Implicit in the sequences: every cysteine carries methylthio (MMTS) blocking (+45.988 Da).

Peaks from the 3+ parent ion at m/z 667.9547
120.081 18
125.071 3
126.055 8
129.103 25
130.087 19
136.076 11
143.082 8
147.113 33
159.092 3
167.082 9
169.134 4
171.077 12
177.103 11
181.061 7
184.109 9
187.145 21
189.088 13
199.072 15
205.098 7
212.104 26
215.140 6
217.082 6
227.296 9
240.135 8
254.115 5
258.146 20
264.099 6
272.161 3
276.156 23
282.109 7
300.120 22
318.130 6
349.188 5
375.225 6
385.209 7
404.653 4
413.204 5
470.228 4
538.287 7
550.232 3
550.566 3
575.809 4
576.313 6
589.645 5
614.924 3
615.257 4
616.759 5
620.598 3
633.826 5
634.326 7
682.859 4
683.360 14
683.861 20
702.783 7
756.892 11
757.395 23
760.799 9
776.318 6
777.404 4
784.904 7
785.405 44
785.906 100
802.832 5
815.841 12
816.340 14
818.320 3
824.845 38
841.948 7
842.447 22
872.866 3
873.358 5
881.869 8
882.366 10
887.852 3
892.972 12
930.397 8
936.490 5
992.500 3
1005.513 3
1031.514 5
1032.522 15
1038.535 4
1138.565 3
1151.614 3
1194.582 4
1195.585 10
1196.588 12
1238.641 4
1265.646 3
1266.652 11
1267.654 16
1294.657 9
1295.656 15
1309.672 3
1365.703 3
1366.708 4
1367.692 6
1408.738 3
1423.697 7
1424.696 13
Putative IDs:
- AAPNPFGDAFQGPEMWTK, carrying a calcium ion in place of two protons (+37.947 Da) at an undetermined site (40%)
Observed mass: 2000.842 Da
Identified fragments: 147.113 -> y1, 702.783 -> y12++, 776.318 -> y13++, 824.845 -> y14++, 881.869 -> y15++, 930.397 -> y16++, 620.598 -> y16+++, 143.082 -> b2, 240.135 -> b3, 129.103 -> y1-H2O, 130.087 -> y1-NH3, 815.841 -> y14-H2O++, 816.340 -> y14-NH3++, 872.866 -> y15-H2O++, 873.358 -> y15-NH3++, 125.071 -> b2-H2O, 120.081 -> immonium F, 159.092 -> immonium W, 882.366 -> y15++ 13C

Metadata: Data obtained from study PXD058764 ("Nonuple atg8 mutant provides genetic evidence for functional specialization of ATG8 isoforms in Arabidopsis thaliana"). The sample derives from Arabidopsis thaliana. The peptides result from digestion with trypsin. Instrument used: Orbitrap Exploris 480. Fragmentation used: HCD.